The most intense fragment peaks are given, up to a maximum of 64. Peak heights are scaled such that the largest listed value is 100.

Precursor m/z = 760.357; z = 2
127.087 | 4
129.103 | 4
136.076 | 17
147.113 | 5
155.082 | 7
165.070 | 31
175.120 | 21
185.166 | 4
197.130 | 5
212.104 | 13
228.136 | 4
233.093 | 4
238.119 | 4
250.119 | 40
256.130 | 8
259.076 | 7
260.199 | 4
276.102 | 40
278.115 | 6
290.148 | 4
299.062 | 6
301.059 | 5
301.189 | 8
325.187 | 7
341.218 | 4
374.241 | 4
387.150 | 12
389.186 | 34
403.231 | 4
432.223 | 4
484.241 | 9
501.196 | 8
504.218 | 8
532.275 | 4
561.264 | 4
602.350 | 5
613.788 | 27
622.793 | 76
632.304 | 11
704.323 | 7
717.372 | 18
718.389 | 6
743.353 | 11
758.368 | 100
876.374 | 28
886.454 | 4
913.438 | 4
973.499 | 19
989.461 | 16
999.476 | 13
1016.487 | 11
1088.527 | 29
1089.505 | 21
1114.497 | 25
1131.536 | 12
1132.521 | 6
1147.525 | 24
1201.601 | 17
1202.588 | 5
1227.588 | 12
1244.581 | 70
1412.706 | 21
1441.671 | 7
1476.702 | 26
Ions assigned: 175.120 is y1+ | 212.104 is b2-CH4SO+ | 259.076 is b2-NH3+ | 276.102 is b2+ | 290.148 is y2+ | 325.187 is b3-CH4SO+ | 389.186 is b3+ | 403.231 is y3+ | 504.218 is b4+ | 532.275 is y4+ | 758.368 is y6+ | 999.476 is y8-NH3+ | 1016.487 is y8+ | 1114.497 is y9-NH3+ | 1131.536 is y9+ | 1227.588 is y10-NH3+
Putative peptide: M[Oxidation]QIDSK[Carbamyl]PEELDR - tentative, 60% or none of these - tentative, 40%
Neutral mass: 1518.699 Da

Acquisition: Sample from Enterobacter cloacae. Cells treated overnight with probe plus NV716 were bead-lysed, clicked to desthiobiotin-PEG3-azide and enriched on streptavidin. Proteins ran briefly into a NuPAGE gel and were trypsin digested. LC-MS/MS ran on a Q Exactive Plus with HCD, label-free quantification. Sample conditions: strain: ATCC 23355; material: cell lysate; extract: streptavidin enrichment of click-labelled proteins. Proteins were subjected to digestion with trypsin. Analysis was carried out on Q Exactive Plus. Multiply charged fragments may be listed at their singly charged m/z, since the data were charge-deconvoluted.